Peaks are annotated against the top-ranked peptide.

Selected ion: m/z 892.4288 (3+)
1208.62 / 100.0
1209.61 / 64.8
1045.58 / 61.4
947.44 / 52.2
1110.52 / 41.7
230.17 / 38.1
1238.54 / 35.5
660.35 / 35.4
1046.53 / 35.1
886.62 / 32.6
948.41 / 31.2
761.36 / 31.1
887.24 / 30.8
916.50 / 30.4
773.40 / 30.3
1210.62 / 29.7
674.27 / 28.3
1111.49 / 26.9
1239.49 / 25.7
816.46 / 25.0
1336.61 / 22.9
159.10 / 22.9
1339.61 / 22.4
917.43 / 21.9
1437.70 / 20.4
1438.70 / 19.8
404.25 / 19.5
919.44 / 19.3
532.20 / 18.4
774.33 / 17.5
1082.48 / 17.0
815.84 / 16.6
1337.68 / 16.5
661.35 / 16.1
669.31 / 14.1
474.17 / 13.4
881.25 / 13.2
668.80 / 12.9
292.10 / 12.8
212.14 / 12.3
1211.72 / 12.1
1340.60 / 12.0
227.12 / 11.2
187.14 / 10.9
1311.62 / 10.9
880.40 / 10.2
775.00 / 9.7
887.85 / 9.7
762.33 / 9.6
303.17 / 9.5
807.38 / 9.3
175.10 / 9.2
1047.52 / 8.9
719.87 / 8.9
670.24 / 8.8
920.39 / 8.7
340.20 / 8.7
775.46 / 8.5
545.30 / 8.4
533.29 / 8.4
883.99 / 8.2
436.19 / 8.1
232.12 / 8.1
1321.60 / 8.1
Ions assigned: y1 +R = 175.10; y2 +G = 232.12; y3 +A = 303.17; y4 +T = 404.25; y5 +Q = 532.20; y6 +Q = 660.35; y7 +L = 773.40; y8 +E(me) = 916.50; y9 +E = 1045.58; y10 +Y = 1208.62; y11 +K = 1336.61; y11^2 = 669.31; y12 +T = 1437.70; b5 = 545.30; b6 +E = 674.27; b7 +S = 761.36; b8 +W = 947.44; b9 +Y = 1110.52; b10 +Q = 1238.54; b11 +T = 1339.61; b14^2 +KYE = 880.40; b2-17 = 227.12; b11-18 = 1321.60; a8 = 919.44; a9 = 1082.48; b4 or b8^2 = 474.17; parent-18^3 = 886.62; imm(W) = 159.10; y5 iso1 = 533.29; y6 iso1 = 661.35; b7 iso1 = 762.33; y7 iso1 = 774.33; y8 iso1 = 917.43; b8 iso1 = 948.41; y9 iso1 = 1046.53; b9 iso1 = 1111.49; y10 iso1 = 1209.61; b10 iso1 = 1239.49; y11 iso1 = 1337.68; b11 iso1 = 1340.60; y12 iso1 = 1438.70
Assignment: SRTEAESWYQTKYEE(me)LQQTAGR (very likely, 85%); alternatively something else (long shot, 15%)
Modified residues: methylation on E15 | Intensity explained: 76% | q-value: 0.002 | Protein: Keratin, type II cytoskeletal 5 (KRT5, P13647) | Residues the ladder does not order: S1-A5

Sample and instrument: The biological source of the sample is Homo sapiens. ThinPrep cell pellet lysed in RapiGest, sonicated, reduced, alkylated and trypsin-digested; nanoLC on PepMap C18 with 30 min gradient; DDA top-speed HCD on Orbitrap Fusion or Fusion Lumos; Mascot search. Digestion of the proteins employed trypsin. Fragments were measured at unit resolution, so match them within 0.5 m/z.